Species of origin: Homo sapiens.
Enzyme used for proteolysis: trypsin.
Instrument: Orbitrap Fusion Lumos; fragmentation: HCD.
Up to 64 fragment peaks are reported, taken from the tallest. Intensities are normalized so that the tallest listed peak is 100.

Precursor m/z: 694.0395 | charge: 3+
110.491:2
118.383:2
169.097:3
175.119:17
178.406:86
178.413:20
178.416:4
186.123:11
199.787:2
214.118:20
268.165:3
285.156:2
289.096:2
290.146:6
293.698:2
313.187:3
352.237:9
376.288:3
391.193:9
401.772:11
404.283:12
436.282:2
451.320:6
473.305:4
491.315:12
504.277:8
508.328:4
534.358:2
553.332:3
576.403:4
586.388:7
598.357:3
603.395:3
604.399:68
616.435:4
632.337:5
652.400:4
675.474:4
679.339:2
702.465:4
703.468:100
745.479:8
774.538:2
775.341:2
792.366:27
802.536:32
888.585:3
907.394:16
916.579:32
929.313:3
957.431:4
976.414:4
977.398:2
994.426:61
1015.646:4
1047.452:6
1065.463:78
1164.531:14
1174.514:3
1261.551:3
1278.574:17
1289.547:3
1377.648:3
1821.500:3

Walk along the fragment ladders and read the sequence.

Precursor: m/z 694.0395; charge: 3+; neutral mass: 2079.097 Da.

y series | from C-terminus | start H2O + H+ (19.018):
y1 175.119: +156.101 = R
y2 290.146: +115.027 = D
y3 391.193: +101.047 = T
y4 504.277: +113.084 = L/I
y5 632.337: +128.060 = Q
y6 792.366: +160.029 = C(+57.02)
y7 907.394: +115.028 = D
y8 994.426: +87.032 = S
y9 1065.463: +71.037 = A
y10 1164.531: +99.068 = V
y11 1278.574: +114.043 = N
y12 1377.648: +99.074 = V
How far from the last y ion to MH+? 702.46 = a gap (residues unknown)

b series, N-terminal residue first, counted from a proton (1.007):
b1 404.283: +403.276 = V with the terminal +304.21
b2 491.315: +87.032 = S
b3 604.399: +113.084 = L/I
b4 703.468: +99.069 = V
b5 802.536: +99.068 = V
b6 916.579: +114.043 = N
b7 1015.646: +99.067 = V

We match the spectrum to (tmtpro)-VSLVVNVASDC(cam)QLTDR, calculated mass 2079.095 Da. The masses do not tell L from I, so that choice is not read from the ladders.

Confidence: near certain, 99%
Peak identities: 175.12 [y1+] | 186.12 [int. VN-CO] | 214.12 [int. VN] | 285.16 [int. NVA] | 289.10 [int. C(cam)Q] | 290.15 [y2+] | 313.19 [int. VVN] | 376.29 [a1+] | 391.19 [y3+] | 404.28 [b1+] | 473.31 [b2-H2O+] | 491.32 [b2+] | 504.28 [y4+] | 576.40 [a3+] | 586.39 [b3-H2O+] | 604.40 [b3+] | 632.34 [y5+] | 675.47 [a4+] | 703.47 [b4+] | 774.54 [a5+] | 775.34 [y6-NH3+] | 792.37 [y6+] | 802.54 [b5+] | 888.59 [a6+] | 907.39 [y7+] | 916.58 [b6+] | 976.41 [y8-H2O+] | 977.40 [y8-NH3+] | 994.43 [y8+] | 1015.65 [b7+] | 1047.45 [y9-H2O+] | 1065.46 [y9+] | 1164.53 [y10+] | 1261.55 [y11-NH3+] | 1278.57 [y11+] | 1377.65 [y12+]